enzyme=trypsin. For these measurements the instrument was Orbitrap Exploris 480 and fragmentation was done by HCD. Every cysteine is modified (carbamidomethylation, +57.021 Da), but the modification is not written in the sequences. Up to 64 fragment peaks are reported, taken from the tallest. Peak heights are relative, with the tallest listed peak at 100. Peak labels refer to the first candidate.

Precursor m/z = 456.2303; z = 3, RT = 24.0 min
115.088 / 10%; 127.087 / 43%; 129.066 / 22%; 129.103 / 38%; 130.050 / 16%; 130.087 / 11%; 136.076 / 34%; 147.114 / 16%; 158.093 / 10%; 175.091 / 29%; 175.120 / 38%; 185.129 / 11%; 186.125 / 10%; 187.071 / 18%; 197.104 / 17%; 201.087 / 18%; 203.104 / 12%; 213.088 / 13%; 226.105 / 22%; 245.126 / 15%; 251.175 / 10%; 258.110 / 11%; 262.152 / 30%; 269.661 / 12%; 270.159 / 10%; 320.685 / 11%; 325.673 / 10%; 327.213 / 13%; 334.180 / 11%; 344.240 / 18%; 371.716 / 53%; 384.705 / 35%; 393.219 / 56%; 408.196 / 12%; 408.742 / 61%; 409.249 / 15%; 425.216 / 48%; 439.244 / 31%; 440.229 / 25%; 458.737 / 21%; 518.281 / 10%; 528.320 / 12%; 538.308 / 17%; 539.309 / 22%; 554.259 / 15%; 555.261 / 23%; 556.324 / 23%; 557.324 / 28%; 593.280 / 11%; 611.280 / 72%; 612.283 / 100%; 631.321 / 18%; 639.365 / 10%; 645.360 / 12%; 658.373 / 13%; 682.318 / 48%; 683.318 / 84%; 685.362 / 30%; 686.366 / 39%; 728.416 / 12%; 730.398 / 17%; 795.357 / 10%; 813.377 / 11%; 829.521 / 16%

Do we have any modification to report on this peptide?
None to report.

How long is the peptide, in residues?
Residues: 12.

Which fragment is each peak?
175.120 → y1
262.152 → y2
425.216 → y3
554.259 → y4
611.280 → y5
682.318 → y6
327.213 → b3
556.324 → b5
685.362 → b6
158.093 → y1-NH3
245.126 → y2-NH3
197.104 → b2-NH3
538.308 → b5-H2O
269.661 → b5-H2O(2+)
334.180 → b6-H2O(2+)
258.110 → EAG internal
136.076 → immonium Y

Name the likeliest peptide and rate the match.
GRLQTEAGEYSR
Confidence in the match: firm, 99%
Alternatives: n/a

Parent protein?
Myosin-4-like (LOC110075059, A0ABM5FM93, Pogona vitticeps), residues 1281 to 1292; number of other genes with the same peptide: 1.

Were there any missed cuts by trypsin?
1 (after R2).

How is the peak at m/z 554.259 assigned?
At m/z 554.259 the ion is y4, which denotes the last 4 residues (EYSR), charge 1+.

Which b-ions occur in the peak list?
b3, b5 and b6.